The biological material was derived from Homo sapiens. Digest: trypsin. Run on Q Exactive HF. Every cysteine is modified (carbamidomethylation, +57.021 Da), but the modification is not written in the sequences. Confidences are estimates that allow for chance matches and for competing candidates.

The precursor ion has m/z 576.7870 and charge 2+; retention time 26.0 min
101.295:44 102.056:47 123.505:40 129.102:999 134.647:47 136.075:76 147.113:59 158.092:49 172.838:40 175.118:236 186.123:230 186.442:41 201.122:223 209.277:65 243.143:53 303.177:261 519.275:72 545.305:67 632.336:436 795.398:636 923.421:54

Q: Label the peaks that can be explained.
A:
y1 +R 175.118
y2 +Q 303.177
y4 +LE 545.305
y5 +S 632.336
y6 +Y 795.398
y9(2+) +GGK 519.275
y1-NH3 158.092
GK internal 186.123
SL internal 201.122
GGK internal 243.143
imm(E) 102.056
imm(Y) 136.075

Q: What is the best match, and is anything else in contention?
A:
- DGGKYSLEQR (0.99)

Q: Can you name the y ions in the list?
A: y1, y2, y4, y5, y6 and y9.

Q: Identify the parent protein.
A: NCK-interacting protein with SH3 domain (NCKIPSD, Q9NZQ3), residues 81 to 90.